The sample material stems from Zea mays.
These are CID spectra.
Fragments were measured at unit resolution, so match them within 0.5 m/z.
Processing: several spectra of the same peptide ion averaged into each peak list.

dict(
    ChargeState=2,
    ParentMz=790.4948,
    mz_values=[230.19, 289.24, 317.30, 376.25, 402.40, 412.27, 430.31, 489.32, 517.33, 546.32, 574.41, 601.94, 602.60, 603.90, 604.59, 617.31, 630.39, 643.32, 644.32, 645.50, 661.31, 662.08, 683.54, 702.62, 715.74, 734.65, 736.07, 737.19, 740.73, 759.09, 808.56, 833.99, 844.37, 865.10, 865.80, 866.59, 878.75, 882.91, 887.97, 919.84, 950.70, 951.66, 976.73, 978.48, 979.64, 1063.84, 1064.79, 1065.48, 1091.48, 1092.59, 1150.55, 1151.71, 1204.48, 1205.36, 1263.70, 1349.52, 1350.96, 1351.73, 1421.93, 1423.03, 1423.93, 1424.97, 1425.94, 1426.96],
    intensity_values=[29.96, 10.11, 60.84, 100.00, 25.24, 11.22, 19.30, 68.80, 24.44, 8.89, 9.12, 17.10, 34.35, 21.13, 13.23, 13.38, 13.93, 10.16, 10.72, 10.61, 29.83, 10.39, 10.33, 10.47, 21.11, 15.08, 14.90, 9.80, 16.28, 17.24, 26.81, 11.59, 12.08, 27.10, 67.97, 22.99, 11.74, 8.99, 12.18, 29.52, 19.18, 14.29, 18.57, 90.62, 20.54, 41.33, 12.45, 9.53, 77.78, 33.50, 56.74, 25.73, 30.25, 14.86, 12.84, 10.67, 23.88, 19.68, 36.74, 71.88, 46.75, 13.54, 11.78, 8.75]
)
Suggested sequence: (tmt)-SISSGFGILLK(tmt) - firm
PTMs: a TMT 6/10/11-plex tag on the N-terminus and a TMT 6/10/11-plex tag on K11
Calculated monoisotopic mass: 1578.9751 Da
Assigned peaks: 289.24: a1+, 317.30: b1+, 376.25: y1+, 402.40: a2+, 412.27: b2-H2O+, 430.31: b2+, 489.32: y2+ or a3+, 517.33: b3+, 602.60: y3+, 643.32: b5-H2O+, 661.31: b5+, 715.74: y4+, 808.56: b6+, 976.73: y7+, 978.48: b8+, 979.64: b8+ M+1, 1063.84: y8+, 1064.79: y8+ M+1, 1091.48: b9+, 1092.59: b9+ M+1, 1150.55: y9+, 1151.71: y9+ M+1, 1204.48: b10+, 1205.36: b10+ M+1, 1263.70: y10+